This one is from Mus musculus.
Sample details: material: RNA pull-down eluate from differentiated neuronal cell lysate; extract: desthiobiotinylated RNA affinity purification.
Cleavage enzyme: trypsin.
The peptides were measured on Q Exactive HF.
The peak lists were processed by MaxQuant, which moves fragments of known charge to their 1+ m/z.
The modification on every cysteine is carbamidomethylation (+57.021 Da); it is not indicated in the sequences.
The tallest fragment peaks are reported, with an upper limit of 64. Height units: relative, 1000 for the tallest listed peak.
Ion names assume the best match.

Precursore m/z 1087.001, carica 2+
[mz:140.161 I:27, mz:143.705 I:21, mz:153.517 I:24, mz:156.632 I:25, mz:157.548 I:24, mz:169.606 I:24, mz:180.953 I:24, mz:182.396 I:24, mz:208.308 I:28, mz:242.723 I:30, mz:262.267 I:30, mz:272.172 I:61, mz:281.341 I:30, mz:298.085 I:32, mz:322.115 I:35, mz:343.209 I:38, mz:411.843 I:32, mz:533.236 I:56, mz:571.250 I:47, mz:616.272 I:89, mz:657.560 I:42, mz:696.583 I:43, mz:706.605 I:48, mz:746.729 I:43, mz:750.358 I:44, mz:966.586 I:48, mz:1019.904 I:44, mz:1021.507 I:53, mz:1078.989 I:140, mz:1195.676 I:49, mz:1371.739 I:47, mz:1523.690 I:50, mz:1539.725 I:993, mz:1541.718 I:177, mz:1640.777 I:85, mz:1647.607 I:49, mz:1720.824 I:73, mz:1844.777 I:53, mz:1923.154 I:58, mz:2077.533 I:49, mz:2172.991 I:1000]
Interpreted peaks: 272.172 = y2 +PR, 343.209 = y3 +A, 1021.507 = y9, 1539.725 = y14, 1640.777 = y15 +T, 533.236 = b5, 616.272 = b6-H2O, 2172.991 = parent
Peptide candidates:
#1 PSFSNTPNSGYSQSQFTAPR [highly likely, 90%]
Elemental formula: C94H137N27O33; Calculated mass: 2171.9872 Da; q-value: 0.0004; Protein match: Caprin-1 (Caprin1, Q60865); Location: 639-658; Organism: Mus musculus; Neutral mass: 2171.987 Da